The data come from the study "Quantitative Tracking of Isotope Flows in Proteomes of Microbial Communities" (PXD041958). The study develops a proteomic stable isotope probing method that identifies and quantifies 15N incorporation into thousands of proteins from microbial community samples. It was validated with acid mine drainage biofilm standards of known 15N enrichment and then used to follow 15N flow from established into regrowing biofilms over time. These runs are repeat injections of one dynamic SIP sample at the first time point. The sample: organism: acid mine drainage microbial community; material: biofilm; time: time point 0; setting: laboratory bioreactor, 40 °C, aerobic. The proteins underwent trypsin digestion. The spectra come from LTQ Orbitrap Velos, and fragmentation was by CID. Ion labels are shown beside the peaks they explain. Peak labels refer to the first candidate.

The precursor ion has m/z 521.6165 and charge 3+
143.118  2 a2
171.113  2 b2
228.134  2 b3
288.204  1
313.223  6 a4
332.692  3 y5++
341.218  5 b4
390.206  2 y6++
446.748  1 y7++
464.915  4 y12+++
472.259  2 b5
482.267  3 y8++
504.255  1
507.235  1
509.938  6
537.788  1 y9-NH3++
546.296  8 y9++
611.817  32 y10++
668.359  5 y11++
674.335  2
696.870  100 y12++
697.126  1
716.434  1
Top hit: GIGLMQAIDFVKDR [0.99]
Mods: none; Molecular formula: C69H115N19O20S; Calculated monoisotopic mass: 1561.8286 Da; Matched intensity: 93%